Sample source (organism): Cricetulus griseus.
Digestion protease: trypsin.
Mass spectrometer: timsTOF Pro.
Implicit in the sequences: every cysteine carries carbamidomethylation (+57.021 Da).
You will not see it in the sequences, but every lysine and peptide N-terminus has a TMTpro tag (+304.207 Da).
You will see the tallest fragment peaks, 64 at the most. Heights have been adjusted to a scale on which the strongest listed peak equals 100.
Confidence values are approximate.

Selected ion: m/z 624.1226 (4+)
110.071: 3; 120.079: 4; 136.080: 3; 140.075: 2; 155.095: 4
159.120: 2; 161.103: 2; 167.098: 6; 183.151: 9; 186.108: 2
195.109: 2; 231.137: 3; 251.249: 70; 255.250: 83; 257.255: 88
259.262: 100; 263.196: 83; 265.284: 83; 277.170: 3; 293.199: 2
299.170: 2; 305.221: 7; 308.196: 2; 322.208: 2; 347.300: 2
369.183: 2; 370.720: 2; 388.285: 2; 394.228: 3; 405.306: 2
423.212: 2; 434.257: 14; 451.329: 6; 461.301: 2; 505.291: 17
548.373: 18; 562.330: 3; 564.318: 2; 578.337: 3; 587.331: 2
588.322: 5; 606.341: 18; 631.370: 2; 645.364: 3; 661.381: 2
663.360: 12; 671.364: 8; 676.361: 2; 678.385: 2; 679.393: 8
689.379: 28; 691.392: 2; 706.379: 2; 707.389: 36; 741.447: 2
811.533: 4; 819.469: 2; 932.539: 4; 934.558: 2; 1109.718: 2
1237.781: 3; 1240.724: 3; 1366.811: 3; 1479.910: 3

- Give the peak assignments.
  548.37 y2, 1109.72 y4, 1366.81 y6, 1479.91 y7, 434.26 b1, 505.29 b2, 606.34 b3, 707.39 b4, 689.38 b4-H2O, 679.39 a4

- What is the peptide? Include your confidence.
  1. EATTPPIIQEEKPK [0.99]

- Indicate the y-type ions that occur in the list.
  y2, y4, y6 and y7.

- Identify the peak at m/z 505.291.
  Ion: b2. m/z: 505.291. Corresponds to the first 2 residues (EA), charge 1+.

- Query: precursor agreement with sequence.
  theoretical_mz=624.1241; error=-2.4 ppm.

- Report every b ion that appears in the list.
  b1, b2, b3 and b4.